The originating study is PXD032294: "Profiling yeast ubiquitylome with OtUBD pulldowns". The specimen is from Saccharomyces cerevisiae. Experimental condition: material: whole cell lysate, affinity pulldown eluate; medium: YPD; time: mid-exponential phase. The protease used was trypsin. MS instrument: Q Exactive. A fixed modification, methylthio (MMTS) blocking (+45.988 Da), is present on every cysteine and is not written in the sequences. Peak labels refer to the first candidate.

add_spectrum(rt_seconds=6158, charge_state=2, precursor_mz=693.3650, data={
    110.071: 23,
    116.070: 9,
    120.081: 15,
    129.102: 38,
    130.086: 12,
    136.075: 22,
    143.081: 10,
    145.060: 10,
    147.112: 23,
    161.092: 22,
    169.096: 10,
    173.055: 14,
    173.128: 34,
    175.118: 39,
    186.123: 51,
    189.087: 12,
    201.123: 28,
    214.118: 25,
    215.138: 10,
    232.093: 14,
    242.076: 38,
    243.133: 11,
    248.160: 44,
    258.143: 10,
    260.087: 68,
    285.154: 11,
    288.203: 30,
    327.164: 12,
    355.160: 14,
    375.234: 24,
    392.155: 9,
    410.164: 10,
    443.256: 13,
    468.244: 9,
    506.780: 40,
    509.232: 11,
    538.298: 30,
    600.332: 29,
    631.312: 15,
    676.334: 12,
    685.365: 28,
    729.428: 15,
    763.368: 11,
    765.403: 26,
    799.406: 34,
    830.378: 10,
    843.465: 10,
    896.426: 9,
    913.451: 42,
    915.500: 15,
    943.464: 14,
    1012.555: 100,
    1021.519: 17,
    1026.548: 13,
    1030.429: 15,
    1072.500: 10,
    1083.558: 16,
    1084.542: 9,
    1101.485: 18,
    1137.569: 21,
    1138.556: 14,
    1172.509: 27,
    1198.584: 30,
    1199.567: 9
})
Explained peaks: 147.112 [y(1)], 600.332 [y(5)], 830.378 [y(7)], 943.464 [y(8)], 1072.500 [y(9)], 201.123 [b(2)], 443.256 [b(4)], 129.102 [y(1)-H2O], 130.086 [y(1)-NH3], 258.143 [y(2)-H2O], 173.128 [a(2)]
Peptide call: SLIEIDDPNIEK
Probability correct: 90%
Modifications: none
Precursor error: +5.0 ppm
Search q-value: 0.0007
Taxon: Saccharomyces cerevisiae
Measured neutral mass: 1384.715 Da